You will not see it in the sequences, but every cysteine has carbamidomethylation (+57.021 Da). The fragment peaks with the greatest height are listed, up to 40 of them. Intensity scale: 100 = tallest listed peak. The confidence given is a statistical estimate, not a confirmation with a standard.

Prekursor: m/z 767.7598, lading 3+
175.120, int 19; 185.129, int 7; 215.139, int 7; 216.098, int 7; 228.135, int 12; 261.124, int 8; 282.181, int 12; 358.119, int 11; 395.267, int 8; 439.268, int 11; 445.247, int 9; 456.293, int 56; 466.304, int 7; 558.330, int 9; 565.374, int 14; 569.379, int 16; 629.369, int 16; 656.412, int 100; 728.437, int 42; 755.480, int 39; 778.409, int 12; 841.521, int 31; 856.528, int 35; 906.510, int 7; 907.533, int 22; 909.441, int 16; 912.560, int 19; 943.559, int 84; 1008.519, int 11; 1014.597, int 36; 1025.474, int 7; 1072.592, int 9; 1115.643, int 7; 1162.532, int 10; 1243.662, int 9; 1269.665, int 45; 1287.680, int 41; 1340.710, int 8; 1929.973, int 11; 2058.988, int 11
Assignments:
- 175.120: y1
- 456.293: y4
- 569.379: y5
- 656.412: y6
- 755.480: y7
- 856.528: y8
- 943.559: y9
- 1014.597: y10
- 1115.643: y11
- 261.124: b2
- 445.247: b4
- 558.330: b5
- 629.369: b6
- 728.437: b7
- 841.521: b8
- 912.560: b9
- 1072.592: b10
- 1287.680: b12
- 439.268: y4-NH3
- 1269.665: b12-H2O
- 1340.710: b13-H2O
- 185.129: internal-LA
- 216.098: internal-NT
- 282.181: internal-PLA
- 395.267: internal-PLAL
- 466.304: internal-PLALA
- 565.374: internal-PLALAV
Ranked matches:
1. YPLALAVIACNTASTVSLPALR (99%)
Chemical formula: C103H173N27O30S
Matched intensity: 83%
Bonds covered: 17 of 21
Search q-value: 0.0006
Source protein: Glutamate racemase (murI, A0AAW6NM97)
Protein positions: 83-104
Species: Enterobacter cloacae
Stretches of unproven order: Y1-P2, L3-A4, P19-L21

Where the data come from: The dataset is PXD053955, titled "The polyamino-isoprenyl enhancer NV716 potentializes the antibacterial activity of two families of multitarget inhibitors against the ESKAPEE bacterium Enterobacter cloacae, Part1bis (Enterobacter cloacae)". The sample analysed here came from Enterobacter cloacae. Conditions of this sample: strain: ATCC 23355; material: cell lysate; extract: streptavidin enrichment of click-labelled proteins. Digestion was done with trypsin. MS used: Q Exactive Plus. The peak lists were processed by MaxQuant, which moves fragments of known charge to their 1+ m/z.